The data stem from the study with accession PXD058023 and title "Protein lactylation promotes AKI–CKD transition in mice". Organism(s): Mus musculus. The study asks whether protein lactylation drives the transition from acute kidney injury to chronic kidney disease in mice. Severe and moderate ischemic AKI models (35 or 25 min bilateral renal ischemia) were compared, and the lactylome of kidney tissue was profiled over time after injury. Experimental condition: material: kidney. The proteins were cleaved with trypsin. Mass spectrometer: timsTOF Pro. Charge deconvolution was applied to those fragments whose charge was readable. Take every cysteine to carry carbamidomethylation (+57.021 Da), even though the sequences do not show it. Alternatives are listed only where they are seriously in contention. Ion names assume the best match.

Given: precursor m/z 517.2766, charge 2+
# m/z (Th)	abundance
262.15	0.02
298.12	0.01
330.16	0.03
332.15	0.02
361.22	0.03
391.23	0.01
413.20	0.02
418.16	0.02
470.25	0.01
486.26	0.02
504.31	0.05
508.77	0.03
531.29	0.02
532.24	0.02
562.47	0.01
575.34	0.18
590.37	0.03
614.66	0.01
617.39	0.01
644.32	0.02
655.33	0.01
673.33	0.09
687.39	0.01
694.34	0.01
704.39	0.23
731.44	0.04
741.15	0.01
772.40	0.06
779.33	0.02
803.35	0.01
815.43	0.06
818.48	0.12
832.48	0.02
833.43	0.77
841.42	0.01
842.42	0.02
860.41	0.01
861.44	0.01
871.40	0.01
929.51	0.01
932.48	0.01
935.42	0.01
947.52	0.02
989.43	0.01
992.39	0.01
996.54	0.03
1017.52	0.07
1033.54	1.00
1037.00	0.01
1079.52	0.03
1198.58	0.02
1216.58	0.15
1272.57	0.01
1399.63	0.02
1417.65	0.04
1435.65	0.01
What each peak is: 262.15: y2; 330.16: b3; 361.22: y3; 575.34: y4; 655.33: b5-H2O; 673.33: b5; 704.39: y5; 772.40: b6; 815.43: y6-H2O; 833.43: y6; 841.42: b7-H2O; 842.42: b7-NH3; 1033.54: precursor
Best hit: SLEEK[hydroxyisobutyryl]VSR
Estimated probability: 90%
Elemental formula: C43H76N12O17 | Calculated monoisotopic mass: 1032.5451 Da | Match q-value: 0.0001 | Source protein: Cingulin (Cgn, P59242) | Location: 954-961